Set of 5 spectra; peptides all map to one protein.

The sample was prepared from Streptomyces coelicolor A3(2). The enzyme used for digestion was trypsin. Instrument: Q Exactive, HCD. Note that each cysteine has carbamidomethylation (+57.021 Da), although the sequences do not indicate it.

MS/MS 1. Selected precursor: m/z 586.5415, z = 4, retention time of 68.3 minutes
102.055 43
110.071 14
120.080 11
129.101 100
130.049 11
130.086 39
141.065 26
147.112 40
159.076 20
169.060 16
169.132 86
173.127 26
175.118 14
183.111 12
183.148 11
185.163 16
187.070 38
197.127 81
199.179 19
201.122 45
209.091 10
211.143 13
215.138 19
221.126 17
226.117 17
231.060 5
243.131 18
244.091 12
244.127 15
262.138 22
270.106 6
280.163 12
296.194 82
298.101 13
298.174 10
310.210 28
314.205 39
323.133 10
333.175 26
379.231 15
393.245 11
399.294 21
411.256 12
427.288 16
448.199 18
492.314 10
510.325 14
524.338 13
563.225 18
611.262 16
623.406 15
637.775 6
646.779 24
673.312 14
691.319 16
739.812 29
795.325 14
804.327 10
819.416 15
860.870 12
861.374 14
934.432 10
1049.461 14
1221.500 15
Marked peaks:
ion	m/z
y1 +K	147.112
y2 +D	262.138
y3 +A	333.175
y4 +D	448.199
y5 +D	563.225
y6 +K	691.319
y7 +K	819.416
y8 +D	934.432
y9 +D	1049.461
y11 +GD	1221.500
y11²⁺	611.262
y12²⁺ +A	646.779
y14²⁺ +GE	739.812
y15²⁺ +E	804.327
y16²⁺ +I	860.870
b2 +LS	201.122
b3 +L	314.205
b4 +I	427.288
b5 +P	524.338
b6 +V	623.406
y1-H2O	129.101
y1-NH3	130.086
y2-H2O	244.127
y6-H2O	673.312
y12-H2O²⁺	637.775
y15-H2O²⁺	795.325
b2-H2O	183.111
b3-H2O	296.194
a2	173.127
a4	399.294
internal EG-CO	159.076
internal EG-H2O	169.060
internal PV-CO	169.132
internal IP-CO	183.148
internal EG	187.070
internal PV	197.127
internal IP	211.143
internal IE-CO	215.138
internal DD	231.060
internal IE	243.131
internal AGD	244.091
internal IPV	310.210
internal SLIP	411.256
E immonium	102.055
y16²⁺ M+1	861.374
Candidate: LSLIPVIEGEAGDDDKKDDADK - 99%

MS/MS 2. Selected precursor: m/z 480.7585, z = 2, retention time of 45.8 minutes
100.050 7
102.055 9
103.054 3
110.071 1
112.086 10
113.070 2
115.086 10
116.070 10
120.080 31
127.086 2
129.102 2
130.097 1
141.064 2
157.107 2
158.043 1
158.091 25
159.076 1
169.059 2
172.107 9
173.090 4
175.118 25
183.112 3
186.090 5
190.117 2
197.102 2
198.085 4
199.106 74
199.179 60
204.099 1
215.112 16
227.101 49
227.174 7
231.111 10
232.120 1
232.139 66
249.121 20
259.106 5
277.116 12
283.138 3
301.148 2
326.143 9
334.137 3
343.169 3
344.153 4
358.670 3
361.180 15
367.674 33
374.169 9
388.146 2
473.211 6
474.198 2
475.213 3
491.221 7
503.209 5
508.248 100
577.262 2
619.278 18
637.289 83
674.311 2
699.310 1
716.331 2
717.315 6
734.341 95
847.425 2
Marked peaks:
ion	m/z
y1 +R	175.118
y2 +G	232.139
y3 +E	361.180
y4 +F	508.248
y5 +E	637.289
y6 +P	734.341
y6²⁺	367.674
y7 +L	847.425
b2 +LL	227.174
y1-H2O	157.107
y1-NH3	158.091
y2-NH3	215.112
y3-H2O	343.169
y3-NH3	344.153
y4-NH3	491.221
y5-H2O	619.278
y6-H2O	716.331
y6-NH3	717.315
y6-H2O²⁺	358.670
a2	199.179
internal PE-CO	199.106
internal PE	227.101
internal EF-CO	249.121
internal EF-H2O	259.106
internal EF	277.116
internal FEG	334.137
internal PEF	374.169
internal PEFE	503.209
E immonium	102.055
R-NH3 immonium	112.086
F immonium	120.080
Candidate: LLPEFEGR - 99%

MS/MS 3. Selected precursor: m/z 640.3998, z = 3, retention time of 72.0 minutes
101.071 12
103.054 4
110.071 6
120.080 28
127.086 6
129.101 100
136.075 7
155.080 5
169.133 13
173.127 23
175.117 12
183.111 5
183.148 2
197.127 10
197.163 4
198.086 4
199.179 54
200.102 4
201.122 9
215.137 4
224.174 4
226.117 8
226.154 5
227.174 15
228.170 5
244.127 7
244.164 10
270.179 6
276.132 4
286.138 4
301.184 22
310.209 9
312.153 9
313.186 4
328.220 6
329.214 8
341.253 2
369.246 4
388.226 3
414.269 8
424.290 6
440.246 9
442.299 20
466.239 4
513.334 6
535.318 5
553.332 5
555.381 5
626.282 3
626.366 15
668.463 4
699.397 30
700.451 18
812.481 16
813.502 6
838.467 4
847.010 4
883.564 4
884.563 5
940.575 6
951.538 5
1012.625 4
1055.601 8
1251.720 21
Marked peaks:
ion	m/z
y2 +PK	244.164
y3 +G	301.184
y4 +I	414.269
y5 +V	513.334
y7 +GE	699.397
y8 +I	812.481
y9 +K	940.575
y10 +D	1055.601
y12 +PV	1251.720
y12²⁺	626.366
y16²⁺	847.010
b2 +II	227.174
b3 +T	328.220
b5 +VK	555.381
b6 +I	668.463
y1-H2O	129.101
y2-H2O	226.154
b3-H2O	310.209
b8-NH3²⁺	424.290
a2	199.179
internal VIG	270.179
internal GEV	286.138
internal PVD	312.153
internal TVK	329.214
internal VKI	341.253
internal PVDK	440.246
internal ITVK	442.299
internal PVDKI	553.332
Candidate: IITVKIPVDKIGEVIGPK - 99%

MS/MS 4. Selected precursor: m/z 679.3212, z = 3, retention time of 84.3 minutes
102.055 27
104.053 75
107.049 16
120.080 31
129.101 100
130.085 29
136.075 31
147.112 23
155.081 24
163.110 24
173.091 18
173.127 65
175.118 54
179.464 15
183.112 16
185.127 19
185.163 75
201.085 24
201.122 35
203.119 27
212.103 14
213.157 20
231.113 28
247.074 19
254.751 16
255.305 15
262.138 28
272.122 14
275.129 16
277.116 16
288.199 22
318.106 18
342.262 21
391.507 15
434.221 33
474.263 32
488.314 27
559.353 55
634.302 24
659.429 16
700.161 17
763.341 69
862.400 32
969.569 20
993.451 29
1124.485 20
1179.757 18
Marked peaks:
ion	m/z
y1 +K	147.112
y2 +D	262.138
y4 +AT	434.221
y6 +AE	634.302
y7 +E	763.341
y8 +V	862.400
y9 +M	993.451
y10 +M	1124.485
b2 +VL	213.157
y1-H2O	129.101
y1-NH3	130.085
y3-H2O²⁺	173.091
a2	185.163
internal GDV	272.122
E immonium	102.055
M immonium	104.053
Candidate: VLEDGDVAIMMVEAEATDK - 99%

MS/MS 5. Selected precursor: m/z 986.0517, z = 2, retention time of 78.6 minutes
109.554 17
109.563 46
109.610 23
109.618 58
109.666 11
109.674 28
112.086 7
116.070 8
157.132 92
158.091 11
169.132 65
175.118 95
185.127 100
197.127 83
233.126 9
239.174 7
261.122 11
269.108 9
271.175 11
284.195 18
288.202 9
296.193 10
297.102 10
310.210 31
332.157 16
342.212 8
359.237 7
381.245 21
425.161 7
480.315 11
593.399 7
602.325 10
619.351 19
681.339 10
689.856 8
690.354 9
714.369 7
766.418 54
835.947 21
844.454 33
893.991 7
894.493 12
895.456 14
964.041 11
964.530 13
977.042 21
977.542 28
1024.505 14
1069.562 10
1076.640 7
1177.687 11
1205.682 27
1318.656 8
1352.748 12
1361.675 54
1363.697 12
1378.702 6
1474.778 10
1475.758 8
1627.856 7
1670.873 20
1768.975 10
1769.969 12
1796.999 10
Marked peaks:
ion	m/z
y1 +R	175.118
y2 +I	288.202
y3 +A	359.237
y5 +PY	619.351
y6 +F	766.418
y7 +E	895.456
y8 +E	1024.505
y11 +PTR	1378.702
y11²⁺	689.856
y14²⁺ +PVL	844.454
y15²⁺ +V	893.991
b2 +AI	185.127
b3 +V	284.195
b4 +P	381.245
b5 +V	480.315
b6 +L	593.399
b10	1076.640
b11 +E	1205.682
b12 +F	1352.748
y1-NH3	158.091
y2-NH3	271.175
y3-NH3	342.212
y5-NH3	602.325
y11-NH3	1361.675
y11-NH3²⁺	681.339
y14-NH3	1670.873
y14-NH3²⁺	835.947
y15-H2O	1768.975
a2	157.132
a11	1177.687
p-H2O²⁺	977.042
p-NH3²⁺	977.542
internal VP-CO	169.132
internal VP	197.127
internal PY-CO	233.126
internal PY	261.122
internal VPV	296.193
internal IVP	310.210
internal PYA	332.157
R-NH3 immonium	112.086
y11²⁺ M+1	690.354
y15²⁺ M+1	894.493
y15-H2O M+1	1769.969
Candidate: AIVPVLPTREEFPYAIR - 99%

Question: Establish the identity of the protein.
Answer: Polyribonucleotide nucleotidyltransferase (pnp, Q8CJQ6).

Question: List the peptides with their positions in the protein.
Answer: VLEDGDVAIMMVEAEATDK (190-208), LLPEFEGR (306-313), AIVPVLPTREEFPYAIR (434-450), IITVKIPVDKIGEVIGPK (582-599), LSLIPVIEGEAGDDDKKDDADK (718-739).

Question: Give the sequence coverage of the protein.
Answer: 84 of 739 amino acid residues (11%).